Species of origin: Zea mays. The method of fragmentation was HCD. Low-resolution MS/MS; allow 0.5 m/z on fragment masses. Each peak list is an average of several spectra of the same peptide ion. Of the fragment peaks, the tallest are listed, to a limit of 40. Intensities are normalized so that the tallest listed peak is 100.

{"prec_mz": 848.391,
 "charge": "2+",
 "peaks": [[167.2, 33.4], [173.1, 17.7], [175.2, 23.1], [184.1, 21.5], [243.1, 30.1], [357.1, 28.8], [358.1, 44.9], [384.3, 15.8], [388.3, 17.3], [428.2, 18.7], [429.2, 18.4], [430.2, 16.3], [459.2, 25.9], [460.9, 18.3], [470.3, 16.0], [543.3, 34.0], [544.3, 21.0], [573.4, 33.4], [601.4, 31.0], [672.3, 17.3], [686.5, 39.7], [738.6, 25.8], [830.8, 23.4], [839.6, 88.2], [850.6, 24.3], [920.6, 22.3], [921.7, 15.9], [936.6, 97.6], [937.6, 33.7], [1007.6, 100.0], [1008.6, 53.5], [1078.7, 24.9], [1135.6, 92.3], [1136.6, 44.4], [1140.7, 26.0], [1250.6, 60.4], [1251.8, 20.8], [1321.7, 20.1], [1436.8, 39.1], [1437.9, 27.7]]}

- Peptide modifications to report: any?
  No, nothing to report.

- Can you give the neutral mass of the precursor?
  The m/z less the proton mass (1.00728), all multiplied by 2, is 1694.767 Da.

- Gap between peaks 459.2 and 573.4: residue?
  The difference is 114.2, which corresponds to asparagine (N), residue mass 114.0.

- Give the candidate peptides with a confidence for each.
  QMDADGAASYINAAAAR
Est. probability: 0.99

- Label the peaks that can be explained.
  y1 at 175.2; b2-NH3 at 243.1; b3-H2O at 357.1; b3-NH3 at 358.1; y4 at 388.3; b4-H2O at 428.2; y5 at 459.2; b5-H2O at 543.3; y6 at 573.4; b7-NH3 at 672.3; y7 at 686.5; precursor-H2O++ at 839.6; y9 at 936.6; y9 13C at 937.6; y10 at 1007.6; y10 13C at 1008.6; y11 at 1078.7; y12 at 1135.6; y12 13C at 1136.6; y13 at 1250.6; y13 13C at 1251.8; y14 at 1321.7; y15 at 1436.8; y15 13C at 1437.9